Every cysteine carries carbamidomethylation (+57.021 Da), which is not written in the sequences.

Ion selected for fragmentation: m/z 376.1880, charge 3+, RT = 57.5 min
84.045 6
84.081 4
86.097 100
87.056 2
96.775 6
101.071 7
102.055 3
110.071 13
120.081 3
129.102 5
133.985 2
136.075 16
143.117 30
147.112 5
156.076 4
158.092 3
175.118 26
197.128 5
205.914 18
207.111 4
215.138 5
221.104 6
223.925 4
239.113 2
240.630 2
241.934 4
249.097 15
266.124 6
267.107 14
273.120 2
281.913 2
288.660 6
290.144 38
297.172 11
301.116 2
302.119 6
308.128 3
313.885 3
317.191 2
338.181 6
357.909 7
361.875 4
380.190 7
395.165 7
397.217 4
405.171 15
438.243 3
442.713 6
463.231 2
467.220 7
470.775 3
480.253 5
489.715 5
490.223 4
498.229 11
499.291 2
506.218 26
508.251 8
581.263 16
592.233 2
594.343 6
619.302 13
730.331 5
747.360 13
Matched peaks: y1 175.118, y2 290.144, y3 405.171, y4 506.218, y5 619.302, y6 747.360, y7²⁺ 442.713, b3 380.190, b4 508.251, y1-NH3 158.092, y2-NH3 273.120, y6-NH3 730.331, y8-H2O²⁺ 498.229, a2 215.138, a4 480.253, internal EH-CO 239.113, internal EH-H2O 249.097, internal HQ 266.124, internal EH 267.107, internal EHQ 395.165, imm. E-H2O 84.045, imm. L/I 86.097, imm. Q 101.071, imm. E 102.055, imm. H 110.071
Matches:
  IEHQITDDR (almost certain)
Modifications: none
Molecular formula: C46H75N15O18
Calculated monoisotopic mass: 1125.5415 Da
Mass error: +0.6 ppm
Share of listed intensity explained: 61%
Neutral mass: 1125.542 Da

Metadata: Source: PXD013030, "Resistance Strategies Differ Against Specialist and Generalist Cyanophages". Conditions of this sample: organism: Synechococcus; treatment: cyanophage infection. The digest was prepared with trypsin. Spectra were recorded on Q Exactive using HCD fragmentation.